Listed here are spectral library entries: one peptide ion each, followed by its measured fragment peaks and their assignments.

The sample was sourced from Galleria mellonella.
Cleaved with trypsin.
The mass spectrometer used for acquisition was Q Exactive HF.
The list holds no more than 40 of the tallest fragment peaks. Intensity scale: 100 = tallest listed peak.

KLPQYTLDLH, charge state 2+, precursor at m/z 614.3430
224.176 : 12 b2-H2O
226.119 : 59
227.175 : 15
233.165 : 31
242.150 : 100
242.186 : 12 b2
265.118 : 12
269.161 : 50 y2
284.125 : 11
300.157 : 10
355.235 : 54
384.188 : 12 y3
389.183 : 23 int. PQY
466.242 : 34
485.240 : 12 y8-NH3++
490.230 : 13 int. PQYT
493.233 : 12 int. YTLD
493.752 : 60 y8++
497.271 : 11 y4
581.269 : 26
598.322 : 21 y5
692.362 : 9
694.352 : 21
700.334 : 9
701.320 : 11
718.343 : 44 int. PQYTLD
761.385 : 48 y6
765.391 : 26
831.428 : 16
833.420 : 10
849.426 : 11
850.431 : 17
872.418 : 16 y7-NH3
889.441 : 12 y7
928.456 : 23
959.521 : 13 b8
964.454 : 13
965.455 : 42
986.496 : 61 y8
1057.500 : 20
How sure: 0.99